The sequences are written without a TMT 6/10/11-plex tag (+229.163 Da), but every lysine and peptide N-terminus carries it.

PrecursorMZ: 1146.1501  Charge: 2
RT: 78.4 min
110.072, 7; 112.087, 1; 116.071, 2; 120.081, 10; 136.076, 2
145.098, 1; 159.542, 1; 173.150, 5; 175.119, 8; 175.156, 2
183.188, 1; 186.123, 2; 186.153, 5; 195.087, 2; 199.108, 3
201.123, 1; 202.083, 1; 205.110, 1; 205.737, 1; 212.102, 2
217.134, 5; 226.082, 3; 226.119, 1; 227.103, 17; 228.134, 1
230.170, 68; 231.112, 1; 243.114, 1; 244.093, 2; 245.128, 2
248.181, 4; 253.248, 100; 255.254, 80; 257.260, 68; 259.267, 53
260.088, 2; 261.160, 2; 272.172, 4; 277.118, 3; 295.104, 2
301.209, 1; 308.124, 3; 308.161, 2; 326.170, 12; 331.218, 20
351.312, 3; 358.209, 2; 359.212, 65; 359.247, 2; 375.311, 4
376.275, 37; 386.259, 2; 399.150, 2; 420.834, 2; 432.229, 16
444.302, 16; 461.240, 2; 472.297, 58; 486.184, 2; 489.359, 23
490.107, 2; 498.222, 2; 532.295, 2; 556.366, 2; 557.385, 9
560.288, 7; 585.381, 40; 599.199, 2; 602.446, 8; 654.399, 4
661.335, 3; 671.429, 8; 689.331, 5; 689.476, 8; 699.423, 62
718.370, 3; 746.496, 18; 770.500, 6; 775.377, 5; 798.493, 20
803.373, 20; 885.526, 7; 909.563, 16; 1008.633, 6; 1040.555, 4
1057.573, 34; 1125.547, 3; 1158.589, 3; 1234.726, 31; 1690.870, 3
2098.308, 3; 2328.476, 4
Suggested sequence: ELLNVSGDPEVYGSLLK
Est. probability: 0.99
Mods: only the fixed ones
Chemical formula: C98[13C]8H173N21[15N]2O32
Theoretical neutral mass: 2290.2826 Da
Precursor mass error: +1.3 ppm
Intensity explained: 55%
Taxon: Pisum sativum
Residues the ladder does not order: G7-D8, P9-E10
Assignments:
ion	m/z
imm Y	136.076
internal-PE-CO	199.108
internal-SL	201.123
internal-PE	227.103
internal-LN	228.134
tag ion	230.170
internal-SGD	260.088
internal-YGS	308.124
internal-PEV-H2O	308.161
internal-PEV	326.170
a1	331.218
b1	359.212
y1-NH3	359.247
y1	376.275
internal-GDPE	399.150
a2	444.302
b2	472.297
y2	489.359
a3	557.385
b3	585.381
y3	602.446
a4	671.429
y4	689.476
b4	699.423
y5	746.496
a5	770.500
b5	798.493
b6	885.526
y6	909.563
y7	1008.633
b8-NH3	1040.555
b8	1057.573
y9	1234.726

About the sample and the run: The sample was taken from Lathyrus oleraceus subsp. oleraceus. The sample: material: seed protein isolate. Protein digestion was performed with trypsin. Acquisition was done on Q Exactive.